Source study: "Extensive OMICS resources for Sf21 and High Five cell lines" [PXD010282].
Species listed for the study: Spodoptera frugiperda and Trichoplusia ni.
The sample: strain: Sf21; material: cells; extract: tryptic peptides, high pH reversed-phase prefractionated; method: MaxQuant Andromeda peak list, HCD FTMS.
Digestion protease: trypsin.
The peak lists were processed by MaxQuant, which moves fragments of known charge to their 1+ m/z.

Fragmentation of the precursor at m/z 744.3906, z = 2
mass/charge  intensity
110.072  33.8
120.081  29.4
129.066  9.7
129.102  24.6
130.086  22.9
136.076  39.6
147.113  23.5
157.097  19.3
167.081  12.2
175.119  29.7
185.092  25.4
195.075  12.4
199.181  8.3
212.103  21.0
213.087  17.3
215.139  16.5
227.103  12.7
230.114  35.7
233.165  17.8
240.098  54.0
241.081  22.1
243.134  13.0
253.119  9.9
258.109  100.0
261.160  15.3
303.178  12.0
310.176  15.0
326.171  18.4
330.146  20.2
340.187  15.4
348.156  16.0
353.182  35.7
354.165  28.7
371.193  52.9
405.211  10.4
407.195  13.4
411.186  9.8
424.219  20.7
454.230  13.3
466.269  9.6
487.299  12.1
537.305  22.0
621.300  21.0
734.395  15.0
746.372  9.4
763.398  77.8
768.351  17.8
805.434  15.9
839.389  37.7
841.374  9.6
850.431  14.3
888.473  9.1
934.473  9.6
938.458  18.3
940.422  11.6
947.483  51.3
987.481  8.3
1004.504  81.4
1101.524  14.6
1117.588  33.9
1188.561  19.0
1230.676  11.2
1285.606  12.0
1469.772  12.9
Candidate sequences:
#1 QEILGPSPELNYK: 0.99
Mods: none | Mass error: -0.1 ppm | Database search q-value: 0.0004 | Residues whose order the peaks leave open: Q1-E2, P8-E9
Fragment ions: 147.113: y1, 310.176: y2, 424.219: y3, 537.305: y4, 763.398: y6, 850.431: y7, 947.483: y8, 1004.504: y9, 1117.588: y10, 1230.676: y11, 258.109: b2, 371.193: b3, 129.102: y1-H2O, 130.086: y1-NH3, 407.195: y3-NH3, 746.372: y6-NH3, 987.481: y9-NH3, 240.098: b2-H2O, 241.081: b2-NH3, 353.182: b3-H2O, 354.165: b3-NH3, 466.269: b4-H2O, 230.114: a2, 157.097: internal PS-CO, 167.081: internal PS-H2O, 185.092: internal PS, 215.139: internal EI-CO, 227.103: internal PE, 243.134: internal EI, 340.187: internal PEL, 411.186: internal PSPE, 454.230: internal PELN, 136.076: immonium Y